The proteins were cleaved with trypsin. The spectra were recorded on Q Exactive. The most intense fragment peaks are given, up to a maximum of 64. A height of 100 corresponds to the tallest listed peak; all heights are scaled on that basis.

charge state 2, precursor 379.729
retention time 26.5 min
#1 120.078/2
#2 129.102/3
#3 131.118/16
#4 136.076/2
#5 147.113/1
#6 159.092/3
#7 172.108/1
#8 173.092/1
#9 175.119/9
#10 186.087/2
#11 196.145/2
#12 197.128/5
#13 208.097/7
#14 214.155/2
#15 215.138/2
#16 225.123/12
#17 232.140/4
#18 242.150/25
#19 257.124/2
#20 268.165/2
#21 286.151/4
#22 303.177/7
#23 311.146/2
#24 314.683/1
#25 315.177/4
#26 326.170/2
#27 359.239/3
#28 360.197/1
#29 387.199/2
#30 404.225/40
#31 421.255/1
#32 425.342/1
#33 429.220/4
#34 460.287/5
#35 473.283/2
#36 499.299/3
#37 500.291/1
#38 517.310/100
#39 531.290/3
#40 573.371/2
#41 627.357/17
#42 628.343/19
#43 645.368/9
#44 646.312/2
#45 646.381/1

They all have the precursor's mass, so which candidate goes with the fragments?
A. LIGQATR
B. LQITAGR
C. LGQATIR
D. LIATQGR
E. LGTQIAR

Candidate B. The counts of b and y ions that match are 2 for A, 7 for B, 3 for C, 4 for D and 3 for E.

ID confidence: 99%
Ion assignments: 175.119: y1 | 232.140: y2 | 303.177: y3 | 404.225: y4 | 517.310: y5 | 645.368: y6 | 242.150: b2 | 286.151: y3-NH3 | 387.199: y4-NH3 | 499.299: y5-H2O | 627.357: y6-H2O | 628.343: y6-NH3 | 225.123: b2-NH3 | 214.155: a2 | 173.092: int TA | 197.128: int IT-H2O | 215.138: int IT